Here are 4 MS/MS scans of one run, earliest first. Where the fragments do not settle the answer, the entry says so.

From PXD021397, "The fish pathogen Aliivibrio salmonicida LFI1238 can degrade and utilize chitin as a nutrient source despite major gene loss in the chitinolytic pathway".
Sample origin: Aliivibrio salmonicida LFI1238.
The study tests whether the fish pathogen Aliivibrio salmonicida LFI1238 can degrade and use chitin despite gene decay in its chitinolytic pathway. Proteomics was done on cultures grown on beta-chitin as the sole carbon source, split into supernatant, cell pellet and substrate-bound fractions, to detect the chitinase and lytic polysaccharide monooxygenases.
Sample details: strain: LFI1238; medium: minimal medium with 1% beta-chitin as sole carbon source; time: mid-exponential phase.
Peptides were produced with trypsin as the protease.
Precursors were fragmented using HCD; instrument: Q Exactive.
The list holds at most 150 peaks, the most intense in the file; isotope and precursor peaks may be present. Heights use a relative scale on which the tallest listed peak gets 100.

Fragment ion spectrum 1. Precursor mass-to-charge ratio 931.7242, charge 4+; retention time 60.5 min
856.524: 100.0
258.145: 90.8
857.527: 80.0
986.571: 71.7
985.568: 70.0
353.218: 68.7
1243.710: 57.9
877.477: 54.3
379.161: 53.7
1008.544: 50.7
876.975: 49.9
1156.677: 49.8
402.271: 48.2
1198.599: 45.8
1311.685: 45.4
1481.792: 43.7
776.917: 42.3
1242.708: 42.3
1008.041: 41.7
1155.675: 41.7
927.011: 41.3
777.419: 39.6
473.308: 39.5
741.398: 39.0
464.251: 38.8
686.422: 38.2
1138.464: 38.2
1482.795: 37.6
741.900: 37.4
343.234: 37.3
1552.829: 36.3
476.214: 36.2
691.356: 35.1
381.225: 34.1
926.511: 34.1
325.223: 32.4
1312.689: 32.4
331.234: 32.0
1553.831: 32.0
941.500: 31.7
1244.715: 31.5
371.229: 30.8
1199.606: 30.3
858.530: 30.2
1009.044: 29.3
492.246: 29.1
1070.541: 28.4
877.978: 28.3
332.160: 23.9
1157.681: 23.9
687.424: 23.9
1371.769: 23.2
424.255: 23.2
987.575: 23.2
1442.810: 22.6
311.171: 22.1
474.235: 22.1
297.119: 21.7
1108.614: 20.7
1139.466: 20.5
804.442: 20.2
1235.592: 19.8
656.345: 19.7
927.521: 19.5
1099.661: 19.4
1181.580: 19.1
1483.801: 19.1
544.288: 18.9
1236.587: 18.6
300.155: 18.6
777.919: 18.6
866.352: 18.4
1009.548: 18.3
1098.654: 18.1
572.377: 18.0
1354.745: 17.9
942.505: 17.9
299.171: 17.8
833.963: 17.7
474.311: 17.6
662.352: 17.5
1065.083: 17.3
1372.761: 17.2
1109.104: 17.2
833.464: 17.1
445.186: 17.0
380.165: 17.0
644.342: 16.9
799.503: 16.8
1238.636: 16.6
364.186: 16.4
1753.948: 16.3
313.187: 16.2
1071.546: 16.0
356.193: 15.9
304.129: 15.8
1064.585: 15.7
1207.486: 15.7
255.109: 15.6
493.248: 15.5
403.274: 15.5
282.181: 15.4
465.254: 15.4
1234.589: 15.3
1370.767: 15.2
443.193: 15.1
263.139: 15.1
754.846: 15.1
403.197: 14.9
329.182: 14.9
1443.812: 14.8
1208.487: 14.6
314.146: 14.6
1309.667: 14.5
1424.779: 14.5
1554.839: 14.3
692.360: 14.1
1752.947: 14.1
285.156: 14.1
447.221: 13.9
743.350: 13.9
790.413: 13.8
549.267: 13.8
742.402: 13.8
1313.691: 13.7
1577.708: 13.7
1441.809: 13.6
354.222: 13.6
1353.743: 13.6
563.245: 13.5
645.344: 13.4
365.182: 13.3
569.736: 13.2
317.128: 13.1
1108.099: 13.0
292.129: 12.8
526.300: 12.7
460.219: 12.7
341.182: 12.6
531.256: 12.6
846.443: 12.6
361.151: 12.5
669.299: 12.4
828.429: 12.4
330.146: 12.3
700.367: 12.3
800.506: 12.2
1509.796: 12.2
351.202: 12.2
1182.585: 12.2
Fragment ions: 381.23: y3 | 544.29: y4 | 691.36: y5 | 804.44: y6 | 941.50: y7 | 1070.54: y8 | 1198.60: y9 | 1311.69: y10 | 656.35: y10 2+ | 1424.78: y11 | 1481.79: y12 | 741.40: y12 2+ | 1552.83: y13 | 776.92: y13 2+ | 833.46: y14 2+ | 1752.95: y15 | 876.98: y15 2+ | 926.51: y16 2+ | 1008.04: y17 2+ | 1064.59: y18 2+ | 1108.10: y19 2+ | 258.15: b3 | 371.23: b4 | 846.44: b8 | 1181.58: y9-NH3 | 353.22: b4-H2O | 700.37: b7-H2O | 828.43: b8-H2O | 1577.71: b16-H2O | 343.23: a4 | 329.18: int. SIAG | 361.15: int. SYQ-H2O | 364.19: int. SLY | 379.16: int. SYQ | 476.21: int. PSYQ | 563.25: int. PSYQS | 354.22: b4-H2O 13C | 380.17: int. SYQ 13C | 692.36: y5 13C | 741.90: y12 2+ 13C | 742.40: y12 2+ 13C2 | 777.42: y13 2+ 13C | 777.92: y13 2+ 13C2 | 833.96: y14 2+ 13C | 877.48: y15 2+ 13C | 877.98: y15 2+ 13C2 | 927.01: y16 2+ 13C | 927.52: y16 2+ 13C2 | 942.51: y7 13C | 1008.54: y17 2+ 13C | 1009.04: y17 2+ 13C2 | 1009.55: y17 2+ 13C3 | 1065.08: y18 2+ 13C | 1071.55: y8 13C | 1182.59: y9-NH3 13C | 1199.61: y9 13C | 1312.69: y10 13C | 1313.69: y10 13C2 | 1482.80: y12 13C | 1483.80: y12 13C2 | 1553.83: y13 13C | 1554.84: y13 13C2 | 1753.95: y15 13C
Plausible peptides:
* VASLPSYQSSTDSNASLYVSIAGLIQEHLFYHPK via the M+1 peak: 98%

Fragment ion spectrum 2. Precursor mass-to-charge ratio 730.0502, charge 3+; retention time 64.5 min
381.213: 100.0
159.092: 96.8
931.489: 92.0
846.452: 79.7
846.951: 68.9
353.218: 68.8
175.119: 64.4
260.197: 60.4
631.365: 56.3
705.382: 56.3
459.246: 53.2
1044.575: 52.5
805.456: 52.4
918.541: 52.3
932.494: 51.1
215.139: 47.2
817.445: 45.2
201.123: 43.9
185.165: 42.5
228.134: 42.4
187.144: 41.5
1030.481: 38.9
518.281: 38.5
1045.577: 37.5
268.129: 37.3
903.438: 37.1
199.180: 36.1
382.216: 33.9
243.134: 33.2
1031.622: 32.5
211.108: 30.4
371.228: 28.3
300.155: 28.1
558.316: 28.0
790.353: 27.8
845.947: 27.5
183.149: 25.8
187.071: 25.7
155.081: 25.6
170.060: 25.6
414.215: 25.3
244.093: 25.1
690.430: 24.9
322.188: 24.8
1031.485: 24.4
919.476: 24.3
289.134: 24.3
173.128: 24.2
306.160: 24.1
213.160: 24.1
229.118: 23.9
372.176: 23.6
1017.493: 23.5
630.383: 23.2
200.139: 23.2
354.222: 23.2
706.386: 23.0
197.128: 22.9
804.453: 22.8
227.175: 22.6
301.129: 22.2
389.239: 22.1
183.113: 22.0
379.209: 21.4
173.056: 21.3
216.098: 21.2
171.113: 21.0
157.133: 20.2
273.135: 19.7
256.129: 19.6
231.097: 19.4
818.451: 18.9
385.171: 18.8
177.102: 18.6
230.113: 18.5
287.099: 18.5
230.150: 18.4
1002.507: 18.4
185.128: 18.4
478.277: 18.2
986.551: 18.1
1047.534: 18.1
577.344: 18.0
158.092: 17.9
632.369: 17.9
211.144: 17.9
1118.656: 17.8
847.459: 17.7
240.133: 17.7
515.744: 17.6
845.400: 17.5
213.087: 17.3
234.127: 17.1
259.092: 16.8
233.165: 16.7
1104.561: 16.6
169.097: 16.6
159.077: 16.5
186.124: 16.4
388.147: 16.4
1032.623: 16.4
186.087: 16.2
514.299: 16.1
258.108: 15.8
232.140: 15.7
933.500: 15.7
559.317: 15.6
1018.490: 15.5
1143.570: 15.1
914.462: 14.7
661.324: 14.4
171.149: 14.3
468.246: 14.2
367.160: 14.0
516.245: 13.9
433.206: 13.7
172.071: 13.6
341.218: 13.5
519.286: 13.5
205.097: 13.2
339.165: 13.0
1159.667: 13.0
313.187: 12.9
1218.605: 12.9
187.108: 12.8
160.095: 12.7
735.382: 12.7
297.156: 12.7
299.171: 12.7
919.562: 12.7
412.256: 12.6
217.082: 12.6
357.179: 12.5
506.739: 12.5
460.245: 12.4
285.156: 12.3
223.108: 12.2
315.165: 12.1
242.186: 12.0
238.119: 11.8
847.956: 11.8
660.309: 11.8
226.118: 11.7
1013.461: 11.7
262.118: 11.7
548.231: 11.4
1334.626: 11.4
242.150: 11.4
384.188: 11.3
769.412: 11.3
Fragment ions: 260.20: y2 | 389.24: y3 | 518.28: y4 | 631.37: y5 | 817.45: y6 | 931.49: y7 | 1044.58: y8 | 173.06: b2 | 287.10: b3 | 388.15: b4 | 845.40: b8 | 1030.48: b10 | 515.74: b10 2+ | 1143.57: b11 | 242.19: y2-H2O | 371.23: y3-H2O | 914.46: y7-NH3 | 1013.46: b10-NH3 | 506.74: b10-H2O 2+ | 285.16: int. VNA | 299.17: int. NAL | 341.22: int. LLN | 372.18: int. LEE | 412.26: int. NALL | 414.22: int. LNW | 159.09: immonium W | 160.10: immonium W 13C | 516.25: b10 2+ 13C | 519.29: y4 13C | 632.37: y5 13C | 818.45: y6 13C | 932.49: y7 13C | 933.50: y7 13C2 | 1031.49: b10 13C | 1045.58: y8 13C
Plausible peptides:
* DGNTETKVNALLNWLEELK via the M+1 peak: 99%

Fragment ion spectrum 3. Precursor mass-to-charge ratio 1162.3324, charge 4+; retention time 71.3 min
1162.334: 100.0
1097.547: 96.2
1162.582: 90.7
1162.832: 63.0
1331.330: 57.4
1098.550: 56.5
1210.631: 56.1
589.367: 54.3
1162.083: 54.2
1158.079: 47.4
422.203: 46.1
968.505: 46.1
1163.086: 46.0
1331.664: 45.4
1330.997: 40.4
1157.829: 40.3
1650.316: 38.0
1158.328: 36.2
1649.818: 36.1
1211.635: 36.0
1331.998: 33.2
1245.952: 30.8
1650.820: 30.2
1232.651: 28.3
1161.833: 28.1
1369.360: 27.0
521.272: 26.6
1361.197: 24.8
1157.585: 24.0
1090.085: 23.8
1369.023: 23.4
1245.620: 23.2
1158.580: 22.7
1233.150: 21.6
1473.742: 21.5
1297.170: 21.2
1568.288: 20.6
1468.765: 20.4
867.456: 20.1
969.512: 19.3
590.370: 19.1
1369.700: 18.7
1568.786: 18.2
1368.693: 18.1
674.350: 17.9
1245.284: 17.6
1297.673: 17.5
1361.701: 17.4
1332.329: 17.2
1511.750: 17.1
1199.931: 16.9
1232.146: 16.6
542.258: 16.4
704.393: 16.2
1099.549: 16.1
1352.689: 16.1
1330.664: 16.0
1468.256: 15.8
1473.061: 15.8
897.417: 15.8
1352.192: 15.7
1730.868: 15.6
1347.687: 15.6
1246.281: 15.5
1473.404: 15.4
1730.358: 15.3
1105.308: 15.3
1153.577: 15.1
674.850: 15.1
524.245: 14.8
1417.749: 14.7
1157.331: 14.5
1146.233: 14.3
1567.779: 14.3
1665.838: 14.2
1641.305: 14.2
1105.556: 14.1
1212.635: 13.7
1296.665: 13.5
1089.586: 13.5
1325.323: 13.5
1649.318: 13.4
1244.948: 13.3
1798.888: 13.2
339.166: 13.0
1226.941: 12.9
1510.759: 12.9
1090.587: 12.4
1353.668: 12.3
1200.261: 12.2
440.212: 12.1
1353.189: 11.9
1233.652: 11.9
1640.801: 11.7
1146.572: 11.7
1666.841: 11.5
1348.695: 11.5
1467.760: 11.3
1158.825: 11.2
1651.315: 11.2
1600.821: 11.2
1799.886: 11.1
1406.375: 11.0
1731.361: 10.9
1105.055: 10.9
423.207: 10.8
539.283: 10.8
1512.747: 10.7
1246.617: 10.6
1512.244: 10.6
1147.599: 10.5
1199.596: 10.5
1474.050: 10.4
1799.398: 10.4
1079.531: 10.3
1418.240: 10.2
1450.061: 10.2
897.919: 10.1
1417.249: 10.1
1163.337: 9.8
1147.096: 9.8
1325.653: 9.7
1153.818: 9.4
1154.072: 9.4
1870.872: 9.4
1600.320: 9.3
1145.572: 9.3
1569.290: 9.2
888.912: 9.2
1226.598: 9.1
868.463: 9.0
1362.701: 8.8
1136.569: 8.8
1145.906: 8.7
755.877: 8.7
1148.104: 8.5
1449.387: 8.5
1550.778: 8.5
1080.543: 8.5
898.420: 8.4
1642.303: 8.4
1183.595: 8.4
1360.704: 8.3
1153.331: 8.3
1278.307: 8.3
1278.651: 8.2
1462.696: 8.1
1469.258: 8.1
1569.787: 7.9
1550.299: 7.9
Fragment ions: 589.37: y5 | 704.39: y6 | 867.46: y7 | 968.51: y8 | 1097.55: y9 | 1210.63: y10 | 1347.69: y11 | 674.35: y11 2+ | 1510.76: y12 | 755.88: y12 2+ | 1089.59: y18 2+ | 1147.10: y19 2+ | 1232.15: y21 2+ | 1296.67: y22 2+ | 1360.70: y23 2+ | 1417.25: y24 2+ | 1467.76: y25 2+ | 1153.58: y29 3+ | 1244.95: y31 3+ | 1330.66: y34 3+ | 542.26: b5 | 1567.78: b28 2+ | 1649.32: b29 2+ | 1145.57: b30 3+ | 1079.53: y9-H2O | 1352.19: y23-NH3 2+ | 524.25: b5-H2O | 897.42: b16-H2O 2+ | 1157.33: precursor-H2O 4+ | 1157.59: precursor-NH3 4+ | 1161.83: precursor 4+ | 590.37: y5 13C | 674.85: y11 2+ 13C | 868.46: y7 13C | 897.92: b16-H2O 2+ 13C | 898.42: b16-H2O 2+ 13C2 | 969.51: y8 13C | 1080.54: y9-H2O 13C | 1090.09: y18 2+ 13C | 1090.59: y18 2+ 13C2 | 1098.55: y9 13C | 1099.55: y9 13C2 | 1145.91: b30 3+ 13C | 1146.23: b30 3+ 13C2 | 1146.57: b30 3+ 13C3 | 1147.60: y19 2+ 13C | 1148.10: y19 2+ 13C2 | 1157.83: precursor-NH3 4+ 13C | 1158.08: precursor-NH3 4+ 13C2 | 1158.33: precursor-NH3 4+ 13C3 | 1162.08: precursor 4+ 13C | 1162.33: precursor 4+ 13C2 | 1162.58: precursor 4+ 13C3 | 1211.64: y10 13C | 1212.64: y10 13C2 | 1232.65: y21 2+ 13C | 1233.15: y21 2+ 13C2 | 1233.65: y21 2+ 13C3 | 1245.28: y31 3+ 13C | 1245.62: y31 3+ 13C2 | 1245.95: y31 3+ 13C3 | 1297.17: y22 2+ 13C | 1297.67: y22 2+ 13C2 | 1331.00: y34 3+ 13C | 1331.33: y34 3+ 13C2 | 1331.66: y34 3+ 13C3 | 1348.70: y11 13C | 1352.69: y23-NH3 2+ 13C | 1353.19: y23-NH3 2+ 13C2 | 1361.20: y23 2+ 13C | 1361.70: y23 2+ 13C2 | 1417.75: y24 2+ 13C | 1418.24: y24 2+ 13C2 | 1468.26: y25 2+ 13C | 1468.77: y25 2+ 13C2 | 1469.26: y25 2+ 13C3 | 1511.75: y12 13C | 1512.75: y12 13C2 | 1568.29: b28 2+ 13C | 1568.79: b28 2+ 13C2 | 1569.29: b28 2+ 13C3 | 1649.82: b29 2+ 13C | 1650.32: b29 2+ 13C2 | 1650.82: b29 2+ 13C3
Plausible peptides:
* EVANQIGTVHHEMTYTIQEGLDAIRDVIYHIETYDVTTIR via the M+2 peak: 95%

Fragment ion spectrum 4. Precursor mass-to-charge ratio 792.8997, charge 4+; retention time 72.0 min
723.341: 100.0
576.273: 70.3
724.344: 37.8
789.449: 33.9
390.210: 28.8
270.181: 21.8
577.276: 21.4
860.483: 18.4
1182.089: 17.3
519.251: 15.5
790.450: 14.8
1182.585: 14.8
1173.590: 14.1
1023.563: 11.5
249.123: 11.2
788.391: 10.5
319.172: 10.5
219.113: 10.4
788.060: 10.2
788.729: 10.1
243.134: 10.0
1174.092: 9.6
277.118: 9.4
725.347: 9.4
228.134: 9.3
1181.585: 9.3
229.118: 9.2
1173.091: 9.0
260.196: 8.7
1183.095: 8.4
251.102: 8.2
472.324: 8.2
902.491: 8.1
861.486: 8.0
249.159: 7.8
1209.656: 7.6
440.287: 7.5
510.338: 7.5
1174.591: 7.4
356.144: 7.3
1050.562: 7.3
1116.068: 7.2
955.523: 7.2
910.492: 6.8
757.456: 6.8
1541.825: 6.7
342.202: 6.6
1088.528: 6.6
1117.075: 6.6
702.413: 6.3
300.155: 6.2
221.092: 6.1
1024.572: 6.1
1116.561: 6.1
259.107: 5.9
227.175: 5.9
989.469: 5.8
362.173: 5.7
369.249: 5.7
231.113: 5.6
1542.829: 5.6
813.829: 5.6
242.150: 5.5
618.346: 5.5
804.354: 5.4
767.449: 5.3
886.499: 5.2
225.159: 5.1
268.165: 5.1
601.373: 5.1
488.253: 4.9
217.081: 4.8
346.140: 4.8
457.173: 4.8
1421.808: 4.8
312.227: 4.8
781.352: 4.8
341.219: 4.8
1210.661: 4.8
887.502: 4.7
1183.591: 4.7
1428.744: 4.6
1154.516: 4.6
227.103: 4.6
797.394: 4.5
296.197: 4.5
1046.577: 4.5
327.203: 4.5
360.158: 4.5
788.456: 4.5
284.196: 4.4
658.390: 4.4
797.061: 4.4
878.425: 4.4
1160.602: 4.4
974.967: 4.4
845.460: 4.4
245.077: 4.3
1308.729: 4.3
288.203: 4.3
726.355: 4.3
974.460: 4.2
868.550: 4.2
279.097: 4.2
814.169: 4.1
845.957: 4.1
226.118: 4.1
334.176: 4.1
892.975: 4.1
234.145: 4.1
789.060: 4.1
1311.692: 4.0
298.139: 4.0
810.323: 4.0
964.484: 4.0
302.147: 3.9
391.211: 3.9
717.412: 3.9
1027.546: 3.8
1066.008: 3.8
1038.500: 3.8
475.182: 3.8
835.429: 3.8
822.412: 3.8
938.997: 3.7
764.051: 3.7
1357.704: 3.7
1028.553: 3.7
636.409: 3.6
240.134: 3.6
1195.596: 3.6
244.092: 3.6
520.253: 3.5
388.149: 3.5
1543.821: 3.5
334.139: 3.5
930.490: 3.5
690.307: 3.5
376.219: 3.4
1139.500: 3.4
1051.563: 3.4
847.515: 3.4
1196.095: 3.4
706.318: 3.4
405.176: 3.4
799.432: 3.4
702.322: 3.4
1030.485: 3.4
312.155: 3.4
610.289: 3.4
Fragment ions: 319.17: y3 | 390.21: y4 | 519.25: y5 | 576.27: y6 | 723.34: y7 | 362.17: y7 2+ | 822.41: y8 | 270.18: b3 | 369.25: b4 | 440.29: b5 | 1357.70: b13 | 1428.74: b14 | 1541.83: b15 | 892.98: b17 2+ | 1116.07: b21 2+ | 1173.09: b22 2+ | 302.15: y3-NH3 | 706.32: y7-NH3 | 767.45: b8-H2O | 284.20: int. IVA | 300.16: int. DAI | 312.23: int. VIV | 334.14: int. FGE | 360.16: int. DML | 405.18: int. FGEA | 488.25: int. IKDM | 391.21: y4 13C | 520.25: y5 13C | 577.28: y6 13C | 724.34: y7 13C | 725.35: y7 13C2 | 726.36: y7 13C3 | 1116.56: b21 2+ 13C | 1173.59: b22 2+ 13C | 1174.09: b22 2+ 13C2 | 1174.59: b22 2+ 13C3 | 1542.83: b15 13C | 1543.82: b15 13C2
Plausible peptides:
* GVIVAMTLKEAEDAIKDMLSDNVFGEAGSR via the M+2 peak: 80%
* GVIVAMTLKEAEDAIKDMLSDN[Deamidated]VFGEAGSR via the M+1 peak: 10%